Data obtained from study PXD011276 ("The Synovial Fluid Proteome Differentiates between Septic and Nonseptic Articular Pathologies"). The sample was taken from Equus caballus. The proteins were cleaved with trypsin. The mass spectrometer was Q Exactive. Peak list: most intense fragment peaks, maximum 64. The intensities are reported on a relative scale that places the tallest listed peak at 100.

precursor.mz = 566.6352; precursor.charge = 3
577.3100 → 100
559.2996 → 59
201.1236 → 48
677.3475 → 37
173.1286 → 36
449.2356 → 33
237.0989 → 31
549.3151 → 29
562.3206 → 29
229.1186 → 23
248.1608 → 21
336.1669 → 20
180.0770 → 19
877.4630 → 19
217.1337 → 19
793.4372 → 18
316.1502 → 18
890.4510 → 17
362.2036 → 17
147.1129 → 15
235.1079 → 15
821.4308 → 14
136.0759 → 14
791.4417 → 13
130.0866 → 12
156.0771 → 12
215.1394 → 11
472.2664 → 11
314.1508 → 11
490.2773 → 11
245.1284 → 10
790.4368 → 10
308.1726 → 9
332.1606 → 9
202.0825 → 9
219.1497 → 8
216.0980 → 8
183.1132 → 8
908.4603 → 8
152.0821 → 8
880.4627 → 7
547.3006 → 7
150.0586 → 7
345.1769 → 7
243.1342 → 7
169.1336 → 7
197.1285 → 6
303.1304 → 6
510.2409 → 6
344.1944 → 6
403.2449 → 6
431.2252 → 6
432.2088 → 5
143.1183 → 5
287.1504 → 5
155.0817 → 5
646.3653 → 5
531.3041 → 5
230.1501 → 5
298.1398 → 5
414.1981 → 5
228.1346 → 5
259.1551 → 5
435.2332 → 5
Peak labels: 147.1129 y1 | 248.1608 y2 | 362.2036 y3 | 449.2356 y4 | 562.3206 y5 | 677.3475 y6 | 790.4368 y7 | 877.4630 y8 | 403.2449 b3 | 490.2773 b4 | 577.3100 b5 | 821.4308 b7 | 908.4603 b8 | 130.0866 y1-NH3 | 230.1501 y2-H2O | 344.1944 y3-H2O | 345.1769 y3-NH3 | 431.2252 y4-H2O | 432.2088 y4-NH3 | 287.1504 b2-NH3 | 472.2664 b4-H2O | 559.2996 b5-H2O | 890.4510 b8-H2O | 549.3151 a5 | 793.4372 a7 | 880.4627 a8 | 173.1286 int SL-CO | 183.1132 int SL-H2O | 201.1236 int SL | 202.0825 int SN | 216.0980 int NT | 217.1337 int PF-CO | 229.1186 int LD | 235.1079 int FS | 245.1284 int PF | 298.1398 int SLD-H2O | 303.1304 int SNT | 314.1508 int SPF-H2O | 316.1502 int SLD | 332.1606 int SPF
Potential peptides: {"RFVSSPFSLDLSNTK": "99%"}
Mods: none; Elemental formula: C76H120N20O24; Calculated mass: 1696.8784 Da; Precursor mass error: +3.1 ppm; Explained intensity: 76%; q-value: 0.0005; Protein match: C4a anaphylatoxin (LOC100059239, A0A9L0R7H5); Position in protein: 361-375; Protein's organism: Equus caballus; Measured neutral mass: 1696.884 Da; Termini: one end was not made by the enzyme